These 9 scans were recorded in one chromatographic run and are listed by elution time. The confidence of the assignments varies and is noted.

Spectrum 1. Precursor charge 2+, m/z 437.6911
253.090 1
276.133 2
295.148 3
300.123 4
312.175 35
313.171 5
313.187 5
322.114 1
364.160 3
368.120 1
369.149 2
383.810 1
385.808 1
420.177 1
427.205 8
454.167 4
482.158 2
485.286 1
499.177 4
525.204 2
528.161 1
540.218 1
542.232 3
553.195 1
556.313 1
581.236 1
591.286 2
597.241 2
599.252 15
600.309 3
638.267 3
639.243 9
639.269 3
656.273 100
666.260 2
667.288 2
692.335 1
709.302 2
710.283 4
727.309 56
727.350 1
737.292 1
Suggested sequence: FAGGDDHR
Estimated probability: 0.99
Lower-ranked matches: none close
Modifications: none
Precursor error: -6.0 ppm
Explained intensity: 82%
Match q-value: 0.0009
Order taken from the database: H7-R8
What each peak is:
276.133 b(3)
295.148 y(2)-NH3
312.175 y(2)
364.160 y(7)++
368.120 DDH internal
427.205 y(3)
525.204 y(4)-NH3
542.232 y(4)
581.236 y(5)-H2O
599.252 y(5)
638.267 y(6)-H2O
639.243 y(6)-NH3
656.273 y(6)
709.302 y(7)-H2O
710.283 y(7)-NH3
727.309 y(7)

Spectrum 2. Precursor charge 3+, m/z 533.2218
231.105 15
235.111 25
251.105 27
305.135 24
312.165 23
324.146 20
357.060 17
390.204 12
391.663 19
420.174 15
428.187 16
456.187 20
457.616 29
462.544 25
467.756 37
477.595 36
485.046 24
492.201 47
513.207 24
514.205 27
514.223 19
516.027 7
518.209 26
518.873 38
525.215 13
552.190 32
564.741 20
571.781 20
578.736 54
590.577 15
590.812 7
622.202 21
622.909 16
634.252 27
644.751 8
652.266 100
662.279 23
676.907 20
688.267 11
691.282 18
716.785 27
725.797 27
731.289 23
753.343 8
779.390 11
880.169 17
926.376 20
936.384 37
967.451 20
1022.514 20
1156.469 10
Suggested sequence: FSGGHADYTHTEFE
Estimated probability: 0.75
Lower-ranked matches: none close
What each peak is:
235.111 b(2)
525.215 y(4)
578.736 b(11)-H2O++
644.751 y(11)-H2O++
652.266 b(12)++
662.279 y(5)
716.785 y(13)-H2O++
725.797 b(13)++
926.376 y(7)
936.384 b(9)
1156.469 b(11)-H2O

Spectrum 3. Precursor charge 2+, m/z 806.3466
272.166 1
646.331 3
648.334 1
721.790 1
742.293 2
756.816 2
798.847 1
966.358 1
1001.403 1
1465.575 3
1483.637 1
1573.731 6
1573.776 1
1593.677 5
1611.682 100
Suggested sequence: VAGGYYTTDGFSAHK + a potassium ion in place of a proton (+37.956 Da) (site open)
Estimated probability: 0.40
Lower-ranked matches: none close
What each peak is:
646.331 y(6)
756.816 y(14)++
966.358 b(9)
1001.403 y(9)
1465.575 b(14)
1611.682 precursor

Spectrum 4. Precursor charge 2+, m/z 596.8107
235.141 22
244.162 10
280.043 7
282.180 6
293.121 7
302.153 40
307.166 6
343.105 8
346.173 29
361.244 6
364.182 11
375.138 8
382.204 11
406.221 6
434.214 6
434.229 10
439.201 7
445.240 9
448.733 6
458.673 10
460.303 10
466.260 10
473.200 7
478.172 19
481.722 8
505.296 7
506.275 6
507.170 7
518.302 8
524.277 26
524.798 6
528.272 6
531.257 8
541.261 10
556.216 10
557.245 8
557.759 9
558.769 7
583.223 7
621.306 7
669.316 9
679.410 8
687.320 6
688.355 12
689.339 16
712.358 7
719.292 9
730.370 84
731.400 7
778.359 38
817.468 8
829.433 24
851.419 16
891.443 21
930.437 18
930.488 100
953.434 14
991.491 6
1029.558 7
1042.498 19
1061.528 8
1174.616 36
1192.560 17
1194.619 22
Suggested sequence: YVTVGSNDLPK
Estimated probability: 0.99
Lower-ranked matches: none close
Modifications: none
Precursor error: -5.6 ppm
Explained intensity: 34%
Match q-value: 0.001
Order taken from the database: G5-L9, P10-K11
What each peak is:
235.141 a(2)
244.162 y(2)
346.173 b(3)-H2O
364.182 b(3)
406.221 y(8)-H2O++
445.240 b(4)-H2O
506.275 y(10)-H2O++
712.358 y(7)-H2O
730.370 y(7)
829.433 y(8)
930.488 y(9)
1029.558 y(10)

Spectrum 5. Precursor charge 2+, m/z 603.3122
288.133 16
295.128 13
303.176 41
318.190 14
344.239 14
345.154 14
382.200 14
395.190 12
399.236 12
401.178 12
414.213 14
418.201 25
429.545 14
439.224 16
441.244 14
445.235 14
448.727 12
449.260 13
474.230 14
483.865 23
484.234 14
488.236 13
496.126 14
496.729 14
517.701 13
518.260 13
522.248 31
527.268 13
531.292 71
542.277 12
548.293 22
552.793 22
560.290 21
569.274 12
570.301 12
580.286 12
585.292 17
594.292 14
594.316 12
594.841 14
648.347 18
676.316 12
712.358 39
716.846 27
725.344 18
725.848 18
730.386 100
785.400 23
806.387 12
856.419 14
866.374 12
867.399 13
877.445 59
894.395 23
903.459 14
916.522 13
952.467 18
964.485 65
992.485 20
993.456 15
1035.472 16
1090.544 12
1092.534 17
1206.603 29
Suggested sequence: LGASFQALDQR
Estimated probability: 0.99
Lower-ranked matches: none close
Modifications: none
Precursor error: -8.4 ppm
Explained intensity: 40%
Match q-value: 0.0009
Order taken from the database: Q6-A7, Q10-R11
What each peak is:
303.176 y(2)
401.178 y(3)-NH3
418.201 y(3)
439.224 y(7)++
474.230 y(8)-NH3++
518.260 y(9)++
531.292 y(4)
585.292 y(5)-NH3
594.316 precursor-H2O++
712.358 y(6)-H2O
730.386 y(6)
877.445 y(7)
903.459 b(9)
964.485 y(8)
1092.534 y(10)

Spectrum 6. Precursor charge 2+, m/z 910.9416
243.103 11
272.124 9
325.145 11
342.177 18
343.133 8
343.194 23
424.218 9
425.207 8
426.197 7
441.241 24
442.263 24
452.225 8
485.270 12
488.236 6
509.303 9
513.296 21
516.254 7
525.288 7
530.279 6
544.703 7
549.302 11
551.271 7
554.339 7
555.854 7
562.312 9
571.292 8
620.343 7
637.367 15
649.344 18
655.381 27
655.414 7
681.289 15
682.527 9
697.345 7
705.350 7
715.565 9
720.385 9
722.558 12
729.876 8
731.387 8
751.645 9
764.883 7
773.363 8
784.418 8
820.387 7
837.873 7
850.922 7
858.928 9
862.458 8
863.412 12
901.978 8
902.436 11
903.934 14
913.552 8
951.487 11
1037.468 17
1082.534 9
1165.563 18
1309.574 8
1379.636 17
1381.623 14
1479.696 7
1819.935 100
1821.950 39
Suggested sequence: TQLVAGDVNQ[Deamidated]LNDGGYR
Estimated probability: 0.30
Lower-ranked matches: TQLVAGDVN[Deamidated]QLNDGGYR [0.30]
The doubt is over which residue is modified.
What each peak is for the leading candidate:
343.194 b(3)
442.263 b(4)
452.225 y(4)
513.296 b(5)
681.289 y(6)
784.418 b(8)
902.436 precursor-NH3++
1037.468 y(9)
1379.636 y(13)

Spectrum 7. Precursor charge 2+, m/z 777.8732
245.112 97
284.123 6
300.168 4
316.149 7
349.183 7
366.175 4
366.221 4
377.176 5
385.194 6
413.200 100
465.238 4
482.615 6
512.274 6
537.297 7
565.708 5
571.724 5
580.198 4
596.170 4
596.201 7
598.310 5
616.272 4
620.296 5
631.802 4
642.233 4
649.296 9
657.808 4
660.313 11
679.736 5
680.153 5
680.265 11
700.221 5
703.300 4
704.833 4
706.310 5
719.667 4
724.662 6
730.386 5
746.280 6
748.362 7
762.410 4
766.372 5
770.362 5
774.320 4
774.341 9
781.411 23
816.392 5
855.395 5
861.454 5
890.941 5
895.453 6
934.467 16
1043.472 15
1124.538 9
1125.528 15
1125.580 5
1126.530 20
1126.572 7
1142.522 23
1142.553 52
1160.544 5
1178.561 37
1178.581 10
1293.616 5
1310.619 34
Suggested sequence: SAAFPGENPATVPAPE
Estimated probability: 0.90
Lower-ranked matches: none close
Modifications: none
Precursor error: -2.8 ppm
Explained intensity: 64%
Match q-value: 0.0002
Order taken from the database: S1-F4, P5-E7, P9-T11, P15-E16
What each peak is:
245.112 y(2)
284.123 PGE internal
316.149 y(3)
349.183 a(4)
377.176 b(4)
413.200 y(4)
512.274 y(5)
537.297 PATVPA internal
774.341 b(8)
781.411 y(8)
895.453 y(9)
1043.472 b(11)
1124.538 b(12)-H2O
1125.528 b(12)-NH3
1126.530 b(12)-NH3 M+1
1142.553 b(12)
1160.544 y(12)-H2O
1178.561 y(12)
1293.616 b(14)-NH3
1310.619 b(14)

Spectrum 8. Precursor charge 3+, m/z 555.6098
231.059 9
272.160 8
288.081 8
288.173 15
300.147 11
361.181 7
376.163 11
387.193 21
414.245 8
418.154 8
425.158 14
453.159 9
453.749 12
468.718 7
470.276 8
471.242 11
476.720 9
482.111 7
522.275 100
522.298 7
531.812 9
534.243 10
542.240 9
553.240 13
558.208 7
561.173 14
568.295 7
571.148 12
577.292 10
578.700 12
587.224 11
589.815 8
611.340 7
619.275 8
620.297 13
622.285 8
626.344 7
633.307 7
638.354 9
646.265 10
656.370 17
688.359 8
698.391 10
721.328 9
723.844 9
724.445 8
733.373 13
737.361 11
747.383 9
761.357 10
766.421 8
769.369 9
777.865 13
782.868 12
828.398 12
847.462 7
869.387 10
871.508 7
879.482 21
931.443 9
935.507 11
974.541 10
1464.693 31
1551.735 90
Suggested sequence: LSDDGDALIKDPMFK
Estimated probability: 0.45
Lower-ranked matches: none close
What each peak is:
288.081 DDG internal
522.275 y(4)
531.812 y(9)++
723.844 y(13)-H2O++
747.383 y(6)-H2O
974.541 y(8)-NH3
1464.693 y(13)
1551.735 y(14)

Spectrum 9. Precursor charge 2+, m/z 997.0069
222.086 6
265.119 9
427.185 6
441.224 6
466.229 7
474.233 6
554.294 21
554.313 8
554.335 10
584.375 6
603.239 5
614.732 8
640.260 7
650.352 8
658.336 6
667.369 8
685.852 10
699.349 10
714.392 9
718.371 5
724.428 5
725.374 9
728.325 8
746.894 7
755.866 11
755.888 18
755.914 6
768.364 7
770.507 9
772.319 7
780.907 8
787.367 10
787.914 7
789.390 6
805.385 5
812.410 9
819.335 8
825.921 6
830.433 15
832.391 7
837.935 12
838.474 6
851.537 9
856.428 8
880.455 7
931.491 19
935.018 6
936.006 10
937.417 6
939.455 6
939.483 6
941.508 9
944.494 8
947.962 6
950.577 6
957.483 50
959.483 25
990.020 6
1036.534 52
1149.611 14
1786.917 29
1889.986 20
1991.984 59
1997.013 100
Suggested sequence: EKNC[Carbamidomethyl]AALGIPAGTNIIYTS
Estimated probability: 0.90
Lower-ranked matches: none close
Modifications: carbamidomethylation on C4
Precursor error: +0.3 ppm
Explained intensity: 28%
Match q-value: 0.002
Order taken from the database: E1-L7, A11-N14, I16-Y17
What each peak is:
554.294 b(11)-H2O++
699.349 b(14)++
746.894 b(15)-H2O++
755.888 b(15)++
787.367 b(7)
939.483 y(9)
944.494 b(18)++
957.483 b(9)
1036.534 y(10)
1149.611 y(11)
1786.917 b(17)

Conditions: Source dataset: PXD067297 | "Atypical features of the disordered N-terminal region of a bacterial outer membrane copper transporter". The sample material stems from Caulobacter vibrioides NA1000. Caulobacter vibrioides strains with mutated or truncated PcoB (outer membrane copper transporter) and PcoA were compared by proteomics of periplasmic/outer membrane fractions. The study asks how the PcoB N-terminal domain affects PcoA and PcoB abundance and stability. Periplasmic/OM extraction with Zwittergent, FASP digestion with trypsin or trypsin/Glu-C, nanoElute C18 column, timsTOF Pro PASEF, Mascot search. Sample conditions: strain: NA1000; medium: PYE. The protease here was trypsin. Data acquired on timsTOF Pro.